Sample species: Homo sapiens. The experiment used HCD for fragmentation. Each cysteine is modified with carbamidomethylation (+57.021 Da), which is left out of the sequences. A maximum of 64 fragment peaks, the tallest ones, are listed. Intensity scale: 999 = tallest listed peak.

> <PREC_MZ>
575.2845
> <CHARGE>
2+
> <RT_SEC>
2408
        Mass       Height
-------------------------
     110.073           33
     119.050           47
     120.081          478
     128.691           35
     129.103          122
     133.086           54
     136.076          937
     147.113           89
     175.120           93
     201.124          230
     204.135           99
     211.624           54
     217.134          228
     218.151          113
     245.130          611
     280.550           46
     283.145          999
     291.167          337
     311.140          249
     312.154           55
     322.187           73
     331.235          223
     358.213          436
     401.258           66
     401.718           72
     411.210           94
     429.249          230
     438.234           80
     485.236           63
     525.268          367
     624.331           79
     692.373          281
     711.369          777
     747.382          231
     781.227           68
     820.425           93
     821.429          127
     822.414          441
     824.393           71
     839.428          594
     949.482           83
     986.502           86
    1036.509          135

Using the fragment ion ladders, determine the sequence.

The precursor is at m/z 575.2845, its charge is 2+, and its neutral mass is 1148.554 Da.

y series, C-terminal end first, starting from the mass of water plus a proton (19.018):
y1 147.113: +128.095 = K
y2 204.135: +57.022 = G
y3 291.167: +87.032 = S
y4 438.234: +147.067 = F
y5 525.268: +87.034 = S
y6 624.331: +99.063 = V
y7 711.369: +87.038 = S
y8 839.428: +128.059 = Q
y9 986.502: +147.074 = F
Remainder from the last y ion to MH+: 163.06 = Y

The matching sequence is YFQSVSFSGK, which has a calculated mass of 1148.550 Da.

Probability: 99%
Peak labels: 120.081 = imm. F; 129.103 = y_1-H2O; 136.076 = imm. Y; 147.113 = y_1; 204.135 = y_2; 283.145 = a_2; 291.167 = y_3; 311.140 = b_2; 438.234 = y_4; 485.236 = y_9-NH3++; 525.268 = y_5; 624.331 = y_6; 711.369 = y_7; 839.428 = y_8; 986.502 = y_9